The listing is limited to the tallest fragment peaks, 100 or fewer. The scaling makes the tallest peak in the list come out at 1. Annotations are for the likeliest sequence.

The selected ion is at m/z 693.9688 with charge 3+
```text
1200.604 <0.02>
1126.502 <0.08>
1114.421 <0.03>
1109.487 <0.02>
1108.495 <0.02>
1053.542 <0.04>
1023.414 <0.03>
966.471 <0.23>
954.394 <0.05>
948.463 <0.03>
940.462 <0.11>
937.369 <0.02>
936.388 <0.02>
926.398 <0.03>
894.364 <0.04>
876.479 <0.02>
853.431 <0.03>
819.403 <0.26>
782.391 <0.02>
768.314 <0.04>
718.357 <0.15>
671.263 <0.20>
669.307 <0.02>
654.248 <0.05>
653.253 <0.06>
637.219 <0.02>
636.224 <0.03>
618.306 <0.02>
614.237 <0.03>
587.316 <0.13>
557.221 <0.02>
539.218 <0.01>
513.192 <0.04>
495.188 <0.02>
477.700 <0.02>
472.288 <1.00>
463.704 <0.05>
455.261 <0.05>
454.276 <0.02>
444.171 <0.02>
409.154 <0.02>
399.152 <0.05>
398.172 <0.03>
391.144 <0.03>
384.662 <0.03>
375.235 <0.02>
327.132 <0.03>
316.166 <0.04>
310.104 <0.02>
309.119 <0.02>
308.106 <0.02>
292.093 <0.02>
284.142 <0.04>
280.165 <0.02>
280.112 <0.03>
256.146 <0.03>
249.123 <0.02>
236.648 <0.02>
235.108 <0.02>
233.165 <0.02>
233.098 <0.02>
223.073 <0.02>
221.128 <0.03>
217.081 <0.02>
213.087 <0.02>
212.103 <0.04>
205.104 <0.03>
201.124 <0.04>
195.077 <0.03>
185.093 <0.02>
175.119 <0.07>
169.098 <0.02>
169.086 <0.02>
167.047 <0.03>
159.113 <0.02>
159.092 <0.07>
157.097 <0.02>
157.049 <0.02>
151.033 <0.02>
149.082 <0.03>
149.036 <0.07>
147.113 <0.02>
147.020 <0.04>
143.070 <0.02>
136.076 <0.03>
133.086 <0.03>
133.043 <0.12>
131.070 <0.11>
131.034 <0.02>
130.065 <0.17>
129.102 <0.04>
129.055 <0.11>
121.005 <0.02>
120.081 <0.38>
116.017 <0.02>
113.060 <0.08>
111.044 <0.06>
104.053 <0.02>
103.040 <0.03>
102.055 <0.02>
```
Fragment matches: immonium M (104.053) | immonium F (120.081) | immonium C(cam) (133.043) | internal PS-CO (157.097) | immonium W (159.092) | y1 (175.119) | internal PS (185.093) | b2-NH3 (195.077) | internal SI (201.124) | b2 (212.103) | internal PD (213.087) | internal DT (217.081) | internal FT-CO (221.128) | y4++ (236.648) | internal FT (249.123) | internal PW-CO (256.146) | internal C[Carbamidomethyl]F-CO (280.112) | internal PW (284.142) | internal C[Carbamidomethyl]F (308.106) | b3-H2O (309.119) | b3-NH3 (310.104) | b3 (327.132) | y3 (375.235) | internal C[Carbamidomethyl]FT-H2O (391.144) | b4 (398.172) | internal PDAD (399.152) | internal C[Carbamidomethyl]FT (409.154) | internal PWC[Carbamidomethyl] (444.171) | y4-H2O (454.276) | y4-NH3 (455.261) | y4 (472.288) | b5-H2O (495.188) | b5 (513.192) | internal PDADTG (557.221) | y5 (587.316) | b6 (614.237) | b7-H2O (653.253) | b7 (671.263) | y6 (718.357) | b8 (768.314) | y7 (819.403) | y16-NH3++ (926.398) | b9-H2O (936.388) | b9-NH3 (937.369) | y8-H2O (948.463) | b9 (954.394) | y8 (966.471) | y9-H2O (1108.495) | y9-NH3 (1109.487) | b10 (1114.421) | y9 (1126.502)
Likeliest peptide: NPDADTGPWC[Carbamidomethyl]FTMDPSIR (99%)
Modified residues: carbamidomethylation on C10
Elemental formula: C89H130N24O30S2
Cleavages seen: 15 of 17
From protein: Apolipoprotein(a) (LPA, P08519)
Residues whose order the peaks leave open: N1-P2, S16-I17

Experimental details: Organism of origin: Homo sapiens. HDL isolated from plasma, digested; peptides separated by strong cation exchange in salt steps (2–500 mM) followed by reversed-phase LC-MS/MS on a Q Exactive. Experimental condition: material: high density lipoprotein (HDL) particles; clinical group: healthy control; fraction: SCX salt step 100 mM; method: 2D SCX/RP LC-MS/MS, Q Exactive. Proteolysis was carried out with trypsin. Peptides were fragmented with HCD.